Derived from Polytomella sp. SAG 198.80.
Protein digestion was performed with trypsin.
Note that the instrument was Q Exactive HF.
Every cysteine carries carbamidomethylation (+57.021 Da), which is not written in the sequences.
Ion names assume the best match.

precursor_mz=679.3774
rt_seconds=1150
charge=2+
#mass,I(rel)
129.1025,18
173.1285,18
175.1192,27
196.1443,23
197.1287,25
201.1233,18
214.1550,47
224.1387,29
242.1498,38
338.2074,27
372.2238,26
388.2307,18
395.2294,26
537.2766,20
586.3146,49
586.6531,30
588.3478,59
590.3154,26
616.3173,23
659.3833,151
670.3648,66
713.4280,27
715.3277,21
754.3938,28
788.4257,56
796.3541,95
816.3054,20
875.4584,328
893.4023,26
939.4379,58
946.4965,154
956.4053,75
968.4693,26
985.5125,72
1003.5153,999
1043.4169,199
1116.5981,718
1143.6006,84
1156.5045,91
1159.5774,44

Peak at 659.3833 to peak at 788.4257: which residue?
The difference is 129.0424, which corresponds to glutamate (E), residue mass 129.0426.

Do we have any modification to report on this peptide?
None to report.

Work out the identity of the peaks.
y1 +R = 175.1192; y3 +VN = 388.2307; y5 +TV = 588.3478; y6 +A = 659.3833; y7 +E = 788.4257; y8 +S = 875.4584; y9 +A = 946.4965; y10 +G = 1003.5153; y11 +I = 1116.5981; b2 +QL = 242.1498; y10-18 = 985.5125; b2-18 = 224.1387; b3-17 = 338.2074; b4-17 = 395.2294; a2 = 214.1550; p-18^2 = 670.3648; int(TV-28) = 173.1285; int(TV) = 201.1233

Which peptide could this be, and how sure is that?
  QLIGASEATVVNR, 99%

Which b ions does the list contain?
b2.